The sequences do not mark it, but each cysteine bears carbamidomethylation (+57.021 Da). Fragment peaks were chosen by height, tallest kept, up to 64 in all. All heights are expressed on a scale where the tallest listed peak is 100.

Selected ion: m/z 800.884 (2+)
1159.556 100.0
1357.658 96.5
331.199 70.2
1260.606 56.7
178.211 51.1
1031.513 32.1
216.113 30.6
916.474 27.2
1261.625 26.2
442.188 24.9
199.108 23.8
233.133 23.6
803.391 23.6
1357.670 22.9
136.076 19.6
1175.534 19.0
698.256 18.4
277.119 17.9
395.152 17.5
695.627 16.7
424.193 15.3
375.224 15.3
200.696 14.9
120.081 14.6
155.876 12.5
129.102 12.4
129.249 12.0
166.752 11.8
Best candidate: GWPTGADIQNTEPSK (99%)
Molecular formula: C69H105N19O25; Explained intensity: 59%; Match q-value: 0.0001; Source protein: Saccharopine dehydrogenase-like oxidoreductase (LOC113496382, A0A7E5VSQ4); Species: Trichoplusia ni; Measured neutral mass: 1599.753 Da; Stretches of unproven order: G1-W2, G5-A6, Q9-E12, P13-K15
Peak identities: 1159.556 [y11], 1357.658 [y13], 331.199 [y3], 1260.606 [y12], 1031.513 [y9], 216.113 [a2], 916.474 [y8], 199.108 [internal-PT], 803.391 [y7], 424.193 [b4-H2O], 129.102 [y1-H2O]

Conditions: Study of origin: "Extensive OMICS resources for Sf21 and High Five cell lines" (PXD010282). Organisms in this study: Spodoptera frugiperda and Trichoplusia ni. Sample details: strain: High Five; material: cells; extract: tryptic peptides, high pH reversed-phase prefractionated; method: MaxQuant Andromeda peak list, HCD FTMS. The proteins were cleaved with trypsin. Fragments with a clear isotope pattern were recalculated as singly charged ions.